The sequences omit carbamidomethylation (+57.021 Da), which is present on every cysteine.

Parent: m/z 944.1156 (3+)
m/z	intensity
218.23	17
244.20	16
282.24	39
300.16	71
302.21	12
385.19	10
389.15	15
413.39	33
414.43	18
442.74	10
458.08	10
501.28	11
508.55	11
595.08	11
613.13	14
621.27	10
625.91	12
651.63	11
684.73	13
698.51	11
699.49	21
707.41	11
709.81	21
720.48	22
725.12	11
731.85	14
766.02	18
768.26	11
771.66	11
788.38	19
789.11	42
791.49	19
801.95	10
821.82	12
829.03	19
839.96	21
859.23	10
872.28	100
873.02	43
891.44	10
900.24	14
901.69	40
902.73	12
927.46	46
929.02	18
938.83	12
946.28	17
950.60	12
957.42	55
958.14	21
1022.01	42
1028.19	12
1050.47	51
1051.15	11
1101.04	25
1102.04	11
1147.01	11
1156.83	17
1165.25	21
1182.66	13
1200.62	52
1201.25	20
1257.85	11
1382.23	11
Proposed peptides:
1. DTTIAQTGEGIPDDSGRPVQ[Deamidated]VDETEAK (confidence 70%)
Fragment matches: 218.23 [y2+], 300.16 [b3-H2O+], 788.38 [b8+], 791.49 [y7+], 872.28 [y16++ or y25+++], 929.02 [y17++], 957.42 [y18++], 1022.01 [y19++], 1050.47 [y20++], 1101.04 [y21++], 1165.25 [y22++], 1200.62 [y23++]

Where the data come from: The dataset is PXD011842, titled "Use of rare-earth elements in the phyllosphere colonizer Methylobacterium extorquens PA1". Organism(s): Methylorubrum extorquens PA1. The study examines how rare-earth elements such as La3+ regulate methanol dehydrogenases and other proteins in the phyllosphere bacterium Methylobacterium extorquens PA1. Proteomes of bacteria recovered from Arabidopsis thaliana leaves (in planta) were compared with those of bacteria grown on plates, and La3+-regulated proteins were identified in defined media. The sample: strain: PA1; material: bacterial cells. The digestion used trypsin. The mass spectrometer used was Orbitrap Fusion, with HCD as the fragmentation method. Fragments were measured at unit resolution, so match them within 0.5 m/z.